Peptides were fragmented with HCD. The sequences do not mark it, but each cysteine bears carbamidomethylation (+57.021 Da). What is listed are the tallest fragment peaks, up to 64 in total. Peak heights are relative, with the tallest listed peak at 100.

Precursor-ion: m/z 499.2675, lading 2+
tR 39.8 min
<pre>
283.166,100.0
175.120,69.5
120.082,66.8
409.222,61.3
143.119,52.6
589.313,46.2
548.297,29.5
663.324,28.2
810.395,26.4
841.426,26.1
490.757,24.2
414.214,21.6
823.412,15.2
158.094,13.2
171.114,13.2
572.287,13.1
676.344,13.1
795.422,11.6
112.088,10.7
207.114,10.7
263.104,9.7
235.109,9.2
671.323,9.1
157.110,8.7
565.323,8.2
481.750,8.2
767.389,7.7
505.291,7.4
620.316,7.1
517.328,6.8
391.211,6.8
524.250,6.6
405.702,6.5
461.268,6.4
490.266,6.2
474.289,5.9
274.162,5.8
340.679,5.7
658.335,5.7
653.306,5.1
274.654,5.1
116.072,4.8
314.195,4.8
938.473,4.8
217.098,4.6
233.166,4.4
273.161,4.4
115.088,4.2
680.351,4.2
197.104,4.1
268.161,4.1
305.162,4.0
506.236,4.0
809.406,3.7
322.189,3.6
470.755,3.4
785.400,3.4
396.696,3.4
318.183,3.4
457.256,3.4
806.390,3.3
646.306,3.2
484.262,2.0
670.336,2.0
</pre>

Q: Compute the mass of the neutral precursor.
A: M = (m/z − 1.00728) × 2 = 996.520 Da.

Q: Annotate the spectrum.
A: {"imm(R-17)": 112.088, "imm(F)": 120.082, "int GL-28": 143.119, "y1-18": 157.110, "y1-17": 158.094, "int GL": 171.114, "y1": 175.120, "b2-17": 197.104, "int SF-28": 207.114, "int SF-18": 217.098, "int SF": 235.109, "int FD": 263.104, "y2-17": 305.162, "int GLF": 318.183, "y2": 322.189, "y3-18": 391.211, "y3": 409.222, "b4-17": 457.256, "b4": 474.289, "p-18^2": 490.266, "p-17^2": 490.757, "y4-18": 506.236, "y4": 524.250, "b5-17": 572.287, "b5": 589.313, "y5-18": 653.306, "b6-18": 658.335, "y5": 671.323, "b6": 676.344, "a7": 795.422, "b7-17": 806.390, "b7": 823.412, "y7": 841.426}

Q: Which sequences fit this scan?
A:
  RGLFDSFR | 99%